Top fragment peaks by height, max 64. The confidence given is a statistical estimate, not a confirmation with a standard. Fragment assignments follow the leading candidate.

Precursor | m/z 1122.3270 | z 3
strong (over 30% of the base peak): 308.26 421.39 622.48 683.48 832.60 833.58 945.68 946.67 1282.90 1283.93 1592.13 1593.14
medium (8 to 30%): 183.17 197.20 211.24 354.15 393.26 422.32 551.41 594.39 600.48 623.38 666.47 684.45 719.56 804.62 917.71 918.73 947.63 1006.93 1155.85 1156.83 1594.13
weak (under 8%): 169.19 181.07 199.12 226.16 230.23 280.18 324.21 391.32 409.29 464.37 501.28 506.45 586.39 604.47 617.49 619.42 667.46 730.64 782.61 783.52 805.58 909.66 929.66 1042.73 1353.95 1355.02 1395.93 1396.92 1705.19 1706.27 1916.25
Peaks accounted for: 586.39 y5; 683.48 y6; 782.61 y7; 929.66 y8; 1282.90 y11; 1395.93 y12; 1592.13 y14; 1705.19 y15; 909.66 y16^2; 1006.93 y18^2; 464.37 b2; 551.41 b3; 622.48 b4; 719.56 b5; 832.60 b6; 945.68 b7; 1042.73 b8; 1155.85 b9; 1353.95 b11; 666.47 y6-NH3; 604.47 b4-H2O; 594.39 a4; 804.62 a6; 917.71 a7; 623.38 b4 M+1; 667.46 y6-NH3 M+1; 684.45 y6 M+1; 833.58 b6 M+1; 946.67 b7 M+1; 1156.83 b9 M+1; 1283.93 y11 M+1; 1355.02 b11 M+1; 1396.92 y12 M+1; 1593.14 y14 M+1; 1706.27 y15 M+1
Proposed peptides:
1. [TMT6plex]-FSSAPLIPLPTPPIIPVLPQQFVPPTNVR [99%]
Monoisotopic mass: 3363.9525 Da
Precursor error: +2.0 ppm
Explained intensity: 73%
Protein: Epithelial splicing regulatory protein 1 (ESRP1, Q6NXG1)
Organism: Homo sapiens
Residues the ladder does not order: F1-S2, P10-T11, P16-V17, P19-Q21, P25-R29

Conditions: The sample under study is from Homo sapiens. Protein cleavage by trypsin. Tandem mass spectra were obtained on Orbitrap Fusion by means of HCD fragmentation. Expect fragment mass errors of up to 0.5 m/z.